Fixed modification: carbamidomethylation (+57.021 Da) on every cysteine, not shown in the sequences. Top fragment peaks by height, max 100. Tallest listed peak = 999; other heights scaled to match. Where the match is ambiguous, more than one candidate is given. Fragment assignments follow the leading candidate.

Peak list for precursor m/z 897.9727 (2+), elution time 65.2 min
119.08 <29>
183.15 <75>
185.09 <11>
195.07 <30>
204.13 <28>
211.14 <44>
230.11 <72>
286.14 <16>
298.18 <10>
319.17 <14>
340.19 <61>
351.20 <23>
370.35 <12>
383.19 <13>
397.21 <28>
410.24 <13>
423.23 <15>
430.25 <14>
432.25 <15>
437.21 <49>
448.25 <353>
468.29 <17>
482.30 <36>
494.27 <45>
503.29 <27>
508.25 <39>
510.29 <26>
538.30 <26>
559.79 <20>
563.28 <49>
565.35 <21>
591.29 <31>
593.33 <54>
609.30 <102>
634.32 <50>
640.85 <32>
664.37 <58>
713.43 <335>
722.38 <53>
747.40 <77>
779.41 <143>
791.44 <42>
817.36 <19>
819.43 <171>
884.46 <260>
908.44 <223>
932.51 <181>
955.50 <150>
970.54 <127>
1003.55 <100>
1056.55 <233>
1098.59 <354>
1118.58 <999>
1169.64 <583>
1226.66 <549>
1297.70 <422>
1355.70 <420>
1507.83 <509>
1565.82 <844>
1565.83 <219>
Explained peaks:
- 204.13: y2 +GK
- 351.20: y3 +F
- 448.25: y4 +P
- 563.28: y5 +D
- 634.32: y6 +A
- 747.40: y7 +L
- 884.46: y8 +H
- 955.50: y9 +A
- 1056.55: y10 +T
- 1169.64: y11 +L
- 1226.66: y12 +G
- 1355.70: y13 +E
- 1565.83: y15 +PI
- 230.11: b2 +TQ
- 722.38: b7-NH3
- 340.19: internal PIE
- 397.21: internal PIEG
- 423.23: internal LTAH
- 437.21: internal HLAD
- 510.29: internal PIEGL
Best candidate: TQPIEGLTAHLADPFGK [0.99]
Mods: none
Elemental formula: C81H127N21O25
Calculated mass: 1793.9312 Da
Error: -0.2 ppm
Explained intensity: 38%
Bonds covered: 13 of 16
Precursor neutral mass: 1793.931 Da

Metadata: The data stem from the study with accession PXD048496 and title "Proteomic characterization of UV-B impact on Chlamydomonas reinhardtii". The sample comes from Chlamydomonas reinhardtii. Recorded for this sample: material: cells, membrane-enriched pellet; treatment: control (UV-B blocked); time: 16 h; medium: High Salt Medium. Digestion protease: trypsin. The experiment used Q Exactive HF as its mass spectrometer.